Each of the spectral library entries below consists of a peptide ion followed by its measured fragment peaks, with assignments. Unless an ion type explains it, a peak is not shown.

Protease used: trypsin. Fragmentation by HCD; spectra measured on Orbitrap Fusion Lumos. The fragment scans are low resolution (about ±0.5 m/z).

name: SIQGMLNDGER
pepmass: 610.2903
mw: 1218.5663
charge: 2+
mass: [173.15,175.10,201.13,329.22,358.23,361.21,362.10,368.30,386.23,476.26,477.27,501.43,572.25,573.25,590.39,591.36,686.34,703.44,704.37,834.45,835.37,891.45,892.45,1002.53,1003.47,1019.53,1020.50]
intensity: [67,11,16,6,7,35,4,6,10,19,4,82,7,7,46,10,4,50,14,17,5,100,42,37,9,62,29]
label: ["a2","y1","b2","b3","a4","y3","y3 M+1","b4-H2O","b4","y4","y4 M+1","y9-H2O²⁺","y5-H2O","y5-NH3","y5","y5 M+1","y6-NH3","y6","y6 M+1","y7","y7 M+1","y8","y8 M+1","y9-NH3","y9-NH3 M+1","y9","y9 M+1"]
Confidence in the match: very strong, 99%

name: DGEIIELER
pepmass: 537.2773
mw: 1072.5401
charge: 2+
mass: [173.02,175.07,274.09,284.12,302.18,397.29,415.21,417.19,418.18,510.34,546.37,547.30,659.40,660.40,772.52,773.41,901.60,902.55,941.56,942.51]
intensity: [16,11,4,12,54,4,15,16,6,5,52,16,100,31,52,24,6,4,13,9]
label: ["b2","y1","a3","b3-H2O","b3","b4-H2O","b4","y3","y3 M+1","b5-H2O","y4","y4 M+1","y5","y5 M+1","y6","y6 M+1","y7","y7 M+1","y8-NH3","y8-NH3 M+1"]
Confidence in the match: very strong, 99%